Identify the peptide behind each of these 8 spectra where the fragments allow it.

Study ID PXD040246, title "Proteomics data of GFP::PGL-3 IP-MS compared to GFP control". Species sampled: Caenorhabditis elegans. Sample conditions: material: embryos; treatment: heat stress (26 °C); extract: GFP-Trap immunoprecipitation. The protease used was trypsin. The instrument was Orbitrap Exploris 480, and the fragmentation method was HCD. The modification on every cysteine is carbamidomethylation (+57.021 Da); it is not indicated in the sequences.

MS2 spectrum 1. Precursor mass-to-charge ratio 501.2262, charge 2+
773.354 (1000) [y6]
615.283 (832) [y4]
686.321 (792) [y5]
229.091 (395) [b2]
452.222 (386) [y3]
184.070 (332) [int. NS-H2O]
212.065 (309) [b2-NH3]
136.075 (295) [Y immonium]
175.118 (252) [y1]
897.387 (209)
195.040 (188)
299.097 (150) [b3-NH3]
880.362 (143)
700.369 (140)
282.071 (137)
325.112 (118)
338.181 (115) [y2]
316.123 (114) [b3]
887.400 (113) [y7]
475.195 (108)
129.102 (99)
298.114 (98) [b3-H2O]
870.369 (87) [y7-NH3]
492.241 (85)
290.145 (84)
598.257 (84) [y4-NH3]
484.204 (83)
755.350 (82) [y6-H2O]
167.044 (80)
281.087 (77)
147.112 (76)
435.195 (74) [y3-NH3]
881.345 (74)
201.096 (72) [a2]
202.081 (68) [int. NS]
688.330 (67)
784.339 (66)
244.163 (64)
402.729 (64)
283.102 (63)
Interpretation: NNSAYNYR (99%)

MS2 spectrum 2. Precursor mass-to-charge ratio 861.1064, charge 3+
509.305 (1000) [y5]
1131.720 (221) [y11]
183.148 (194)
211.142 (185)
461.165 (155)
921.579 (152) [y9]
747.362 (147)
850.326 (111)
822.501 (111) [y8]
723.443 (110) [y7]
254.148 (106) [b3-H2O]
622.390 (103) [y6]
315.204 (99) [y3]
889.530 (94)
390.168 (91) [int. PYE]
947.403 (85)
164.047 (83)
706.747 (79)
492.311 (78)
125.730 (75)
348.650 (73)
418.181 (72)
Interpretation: ASIAEEPSEM(ox)PYEPIVVTIPPPAK (90%)

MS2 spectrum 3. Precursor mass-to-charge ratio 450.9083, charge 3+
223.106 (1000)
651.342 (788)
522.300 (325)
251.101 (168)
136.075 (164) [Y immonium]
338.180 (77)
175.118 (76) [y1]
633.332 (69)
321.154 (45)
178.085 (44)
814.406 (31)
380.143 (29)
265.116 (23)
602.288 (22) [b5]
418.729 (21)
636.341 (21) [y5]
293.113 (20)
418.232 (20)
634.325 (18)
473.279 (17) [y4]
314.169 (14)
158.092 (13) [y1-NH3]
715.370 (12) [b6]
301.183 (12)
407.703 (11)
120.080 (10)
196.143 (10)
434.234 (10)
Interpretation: RTSEQLYNAIR (90%)

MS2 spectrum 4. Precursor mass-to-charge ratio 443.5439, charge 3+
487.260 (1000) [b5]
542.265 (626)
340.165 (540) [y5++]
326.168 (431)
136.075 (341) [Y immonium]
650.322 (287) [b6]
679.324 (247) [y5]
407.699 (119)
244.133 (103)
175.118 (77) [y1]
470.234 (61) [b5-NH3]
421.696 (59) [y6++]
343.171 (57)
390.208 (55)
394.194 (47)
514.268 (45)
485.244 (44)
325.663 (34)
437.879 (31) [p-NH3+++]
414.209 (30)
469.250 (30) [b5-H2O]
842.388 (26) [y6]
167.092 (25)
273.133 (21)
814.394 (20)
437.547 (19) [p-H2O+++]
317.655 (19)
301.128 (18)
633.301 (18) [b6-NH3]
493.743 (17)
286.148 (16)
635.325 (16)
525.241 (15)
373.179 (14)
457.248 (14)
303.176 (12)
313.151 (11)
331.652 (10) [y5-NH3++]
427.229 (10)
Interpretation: GITQSYIDEM(ox)R (75%); alternatively none of these (25%)

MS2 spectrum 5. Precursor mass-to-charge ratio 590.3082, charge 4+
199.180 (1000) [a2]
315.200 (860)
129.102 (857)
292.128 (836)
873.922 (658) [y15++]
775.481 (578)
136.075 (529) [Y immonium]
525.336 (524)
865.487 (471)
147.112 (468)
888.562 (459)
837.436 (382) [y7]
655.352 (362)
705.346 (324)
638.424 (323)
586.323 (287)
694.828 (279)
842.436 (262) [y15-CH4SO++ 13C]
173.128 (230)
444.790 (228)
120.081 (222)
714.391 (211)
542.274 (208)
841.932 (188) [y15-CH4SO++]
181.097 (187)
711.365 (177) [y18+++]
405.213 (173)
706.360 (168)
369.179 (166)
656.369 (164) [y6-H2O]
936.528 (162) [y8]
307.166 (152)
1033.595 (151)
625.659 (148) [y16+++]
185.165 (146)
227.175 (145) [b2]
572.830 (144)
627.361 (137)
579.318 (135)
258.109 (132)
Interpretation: LIEQKPNDSM(ox)LHVYLGDITR (90%)

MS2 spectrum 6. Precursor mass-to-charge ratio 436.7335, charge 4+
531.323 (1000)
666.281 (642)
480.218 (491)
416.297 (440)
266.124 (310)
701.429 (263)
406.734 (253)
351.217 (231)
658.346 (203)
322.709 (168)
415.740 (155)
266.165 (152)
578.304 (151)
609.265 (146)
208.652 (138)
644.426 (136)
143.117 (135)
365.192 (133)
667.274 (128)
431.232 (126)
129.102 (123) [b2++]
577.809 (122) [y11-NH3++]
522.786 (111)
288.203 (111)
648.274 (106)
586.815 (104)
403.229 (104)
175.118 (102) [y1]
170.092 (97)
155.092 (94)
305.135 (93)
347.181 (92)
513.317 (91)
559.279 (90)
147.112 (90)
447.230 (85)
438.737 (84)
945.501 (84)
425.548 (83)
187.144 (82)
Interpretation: KKNDSAVTSVAFHPSR (35%); alternatively LPSTSTAAAESAVTPGKR (5%); alternatively none of these (60%)
Another sequence also explains some of the peaks.

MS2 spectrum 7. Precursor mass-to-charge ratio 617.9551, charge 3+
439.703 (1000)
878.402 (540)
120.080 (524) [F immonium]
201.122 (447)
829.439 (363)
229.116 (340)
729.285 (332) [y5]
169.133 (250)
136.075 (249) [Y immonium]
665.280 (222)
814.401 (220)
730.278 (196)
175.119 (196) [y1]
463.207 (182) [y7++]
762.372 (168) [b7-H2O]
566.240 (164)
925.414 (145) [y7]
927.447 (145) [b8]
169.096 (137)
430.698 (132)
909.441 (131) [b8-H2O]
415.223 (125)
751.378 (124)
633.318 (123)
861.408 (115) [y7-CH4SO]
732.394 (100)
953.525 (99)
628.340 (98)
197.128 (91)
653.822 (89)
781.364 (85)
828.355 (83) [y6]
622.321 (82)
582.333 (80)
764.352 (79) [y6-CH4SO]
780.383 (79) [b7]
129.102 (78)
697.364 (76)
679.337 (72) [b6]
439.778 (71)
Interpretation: AEEHVLTFPVYEM(ox)DR (90%)

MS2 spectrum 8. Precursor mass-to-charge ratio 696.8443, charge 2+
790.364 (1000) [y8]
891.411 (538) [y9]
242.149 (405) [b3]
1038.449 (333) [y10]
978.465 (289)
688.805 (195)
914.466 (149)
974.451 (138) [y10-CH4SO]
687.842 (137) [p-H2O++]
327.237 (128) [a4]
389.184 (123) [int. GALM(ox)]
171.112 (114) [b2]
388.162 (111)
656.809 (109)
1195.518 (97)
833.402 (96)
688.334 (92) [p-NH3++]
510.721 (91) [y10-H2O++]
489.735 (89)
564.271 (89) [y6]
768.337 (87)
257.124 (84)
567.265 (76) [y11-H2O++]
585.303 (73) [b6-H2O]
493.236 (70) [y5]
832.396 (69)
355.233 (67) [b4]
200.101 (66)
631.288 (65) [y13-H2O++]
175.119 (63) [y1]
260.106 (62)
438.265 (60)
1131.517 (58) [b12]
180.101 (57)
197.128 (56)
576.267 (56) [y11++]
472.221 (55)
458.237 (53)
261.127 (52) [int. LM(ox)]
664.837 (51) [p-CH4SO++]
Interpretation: IGALM(ox)TPEASGSSR (99%)